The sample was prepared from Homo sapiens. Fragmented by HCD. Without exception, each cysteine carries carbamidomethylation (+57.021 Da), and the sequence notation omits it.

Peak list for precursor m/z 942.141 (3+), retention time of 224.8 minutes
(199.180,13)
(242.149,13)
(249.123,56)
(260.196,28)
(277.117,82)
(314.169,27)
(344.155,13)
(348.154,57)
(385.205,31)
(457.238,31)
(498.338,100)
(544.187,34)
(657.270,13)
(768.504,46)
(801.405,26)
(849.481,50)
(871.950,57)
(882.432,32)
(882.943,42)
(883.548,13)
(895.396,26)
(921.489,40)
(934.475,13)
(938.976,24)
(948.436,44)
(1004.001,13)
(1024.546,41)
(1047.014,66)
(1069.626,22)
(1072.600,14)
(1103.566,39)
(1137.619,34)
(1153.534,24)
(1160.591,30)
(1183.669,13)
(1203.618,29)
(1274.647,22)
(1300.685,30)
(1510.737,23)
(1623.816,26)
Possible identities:
- FEAASLLSELYCQENSVDAAKPLLR, 0.99
Modifications: only the fixed ones
Molecular formula: C124H198N32O41S
Intensity explained: 46%
Cleavages seen: 11 of 24
Source protein: MAU2 chromatid cohesion factor homolog (MAU2, Q9Y6X3)
Residues: 107-131
Species: Homo sapiens
Observed mass: 2823.401 Da
Order not shown by the fragments: F1-E2, S5-L6, S8-E9, Y11-E14, S16-D18, A19-K21, P22-R25
Explained peaks: 498.338 y4 | 768.504 y7 | 1069.626 y10 | 1183.669 y11 | 882.432 y15²⁺ | 938.976 y16²⁺ | 1047.014 y18²⁺ | 1103.566 y19²⁺ | 1203.618 y21²⁺ | 1274.647 y23²⁺ | 277.117 b2 | 348.154 b3 | 801.405 b8-H2O | 249.123 a2